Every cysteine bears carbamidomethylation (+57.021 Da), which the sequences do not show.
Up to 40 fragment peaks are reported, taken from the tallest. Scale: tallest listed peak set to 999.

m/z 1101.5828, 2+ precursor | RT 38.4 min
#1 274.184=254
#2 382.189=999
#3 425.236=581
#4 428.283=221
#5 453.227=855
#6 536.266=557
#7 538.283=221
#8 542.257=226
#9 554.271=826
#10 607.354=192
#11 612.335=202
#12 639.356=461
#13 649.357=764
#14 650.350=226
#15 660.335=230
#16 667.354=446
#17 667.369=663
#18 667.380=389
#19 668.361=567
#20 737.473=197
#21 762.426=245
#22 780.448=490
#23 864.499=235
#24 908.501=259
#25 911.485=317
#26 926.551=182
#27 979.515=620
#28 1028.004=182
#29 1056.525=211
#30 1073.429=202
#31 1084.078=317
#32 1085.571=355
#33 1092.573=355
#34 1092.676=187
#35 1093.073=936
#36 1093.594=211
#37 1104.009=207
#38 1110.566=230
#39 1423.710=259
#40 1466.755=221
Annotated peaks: y2 274.184, b3 382.189, b4 453.227, b5-H2O 536.266, y9-NH3++ 538.283, b5 554.271, y5 607.354, b11++ 612.335, b6-H2O 649.357, b6 667.354, b7-H2O 762.426, b7 780.448, y7 864.499, b8 908.501, y8 979.515, parent-H2O++ 1092.573, parent-NH3++ 1093.073, b10 1110.566, b13 1466.755
Proposed sequence: MIHATILQSDLDKEFSVVR, 0.99
Elemental formula: C97H160N26O30S
Theoretical neutral mass: 2201.1514 Da
Cleavages seen: 12 of 18
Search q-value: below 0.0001

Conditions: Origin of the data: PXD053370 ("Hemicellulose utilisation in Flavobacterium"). The specimen is from Flavobacterium sp. F52. Sample details: strain: DSM2064 (UW101); material: whole cells; medium: minimal A medium with xyloglucan. Digestion of the proteins employed trypsin. Instrument = Orbitrap Fusion.